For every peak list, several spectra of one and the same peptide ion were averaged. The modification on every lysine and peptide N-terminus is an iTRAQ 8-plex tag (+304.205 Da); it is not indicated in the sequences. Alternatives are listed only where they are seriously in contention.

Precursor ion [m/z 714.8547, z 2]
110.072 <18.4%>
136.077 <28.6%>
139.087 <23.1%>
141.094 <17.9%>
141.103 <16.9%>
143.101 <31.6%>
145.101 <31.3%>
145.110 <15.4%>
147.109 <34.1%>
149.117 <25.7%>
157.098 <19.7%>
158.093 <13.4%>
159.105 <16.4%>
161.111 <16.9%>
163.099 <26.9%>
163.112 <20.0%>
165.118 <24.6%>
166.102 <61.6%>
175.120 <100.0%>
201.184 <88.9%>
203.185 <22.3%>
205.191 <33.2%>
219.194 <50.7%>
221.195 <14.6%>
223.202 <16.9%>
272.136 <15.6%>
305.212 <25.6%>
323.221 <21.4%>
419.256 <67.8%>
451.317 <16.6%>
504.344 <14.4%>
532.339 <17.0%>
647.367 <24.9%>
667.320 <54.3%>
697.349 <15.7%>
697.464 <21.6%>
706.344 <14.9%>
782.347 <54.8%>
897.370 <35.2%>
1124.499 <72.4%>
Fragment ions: 136.077 is immonium Y, 158.093 is y1-NH3, 175.120 is y1, 272.136 is y2-NH3, 305.212 is intact tag, 419.256 is b1, 504.344 is a2, 532.339 is b2, 647.367 is b3, 667.320 is y5, 706.344 is precursor-NH3++, 782.347 is y6, 897.370 is y7
ID: NLN(+0.98)DTNYNR (confident)
Protein: Putative acyl-CoA thioester hydrolase YbhC (ybhC, P46130)

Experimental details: Sample organism: Escherichia coli. Tandem mass spectra were obtained by HCD.